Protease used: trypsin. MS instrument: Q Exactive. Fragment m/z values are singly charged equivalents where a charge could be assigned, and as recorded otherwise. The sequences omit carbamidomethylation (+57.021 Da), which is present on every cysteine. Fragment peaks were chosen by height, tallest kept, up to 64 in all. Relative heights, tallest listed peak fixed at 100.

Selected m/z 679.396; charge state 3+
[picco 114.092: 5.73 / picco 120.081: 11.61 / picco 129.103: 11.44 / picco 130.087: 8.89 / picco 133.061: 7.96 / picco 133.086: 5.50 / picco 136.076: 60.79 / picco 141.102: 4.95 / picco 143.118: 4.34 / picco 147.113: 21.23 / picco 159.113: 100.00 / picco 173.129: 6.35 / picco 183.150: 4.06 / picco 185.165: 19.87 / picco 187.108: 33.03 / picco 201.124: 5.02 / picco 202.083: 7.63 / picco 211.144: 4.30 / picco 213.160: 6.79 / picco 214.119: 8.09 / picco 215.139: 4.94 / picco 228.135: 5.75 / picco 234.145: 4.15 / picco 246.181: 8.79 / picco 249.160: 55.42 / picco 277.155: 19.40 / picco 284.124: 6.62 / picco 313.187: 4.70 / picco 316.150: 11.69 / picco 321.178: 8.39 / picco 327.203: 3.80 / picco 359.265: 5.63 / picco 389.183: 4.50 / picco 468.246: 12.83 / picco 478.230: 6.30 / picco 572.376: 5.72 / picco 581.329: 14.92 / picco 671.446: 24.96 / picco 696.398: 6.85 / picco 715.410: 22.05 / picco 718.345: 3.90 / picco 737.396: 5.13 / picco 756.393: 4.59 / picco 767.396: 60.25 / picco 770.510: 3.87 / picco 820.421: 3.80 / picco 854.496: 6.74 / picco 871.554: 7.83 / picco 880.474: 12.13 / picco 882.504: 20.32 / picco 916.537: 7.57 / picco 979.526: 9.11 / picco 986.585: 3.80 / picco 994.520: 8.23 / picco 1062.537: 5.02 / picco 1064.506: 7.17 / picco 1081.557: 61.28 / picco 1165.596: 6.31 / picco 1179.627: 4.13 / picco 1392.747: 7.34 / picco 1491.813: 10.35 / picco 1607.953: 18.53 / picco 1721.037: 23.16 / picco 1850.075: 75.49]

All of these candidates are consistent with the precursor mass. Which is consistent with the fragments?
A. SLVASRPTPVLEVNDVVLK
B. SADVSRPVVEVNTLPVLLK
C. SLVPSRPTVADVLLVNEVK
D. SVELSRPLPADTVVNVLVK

D fits best.

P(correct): 0.99
Ion assignments: y1-H2O = 129.103; y1-NH3 = 130.087; y1 = 147.113; a2 = 159.113; internal LS-CO = 173.129; internal PL-CO = 183.150; internal VL-CO = 185.165; b2 = 187.108; internal LS = 201.124; internal PL = 211.144; internal VL = 213.160; internal VN = 214.119; y2 = 246.181; internal PAD = 284.124; internal VVN = 313.187; b3 = 316.150; internal NVL = 327.203; y3 = 359.265; y5 = 572.376; y6 = 671.446; y7 = 770.510; y8 = 871.554; b8 = 882.504; y17-H2O^2 = 916.537; y9 = 986.585; y15 = 1607.953; y16 = 1721.037; y17 = 1850.075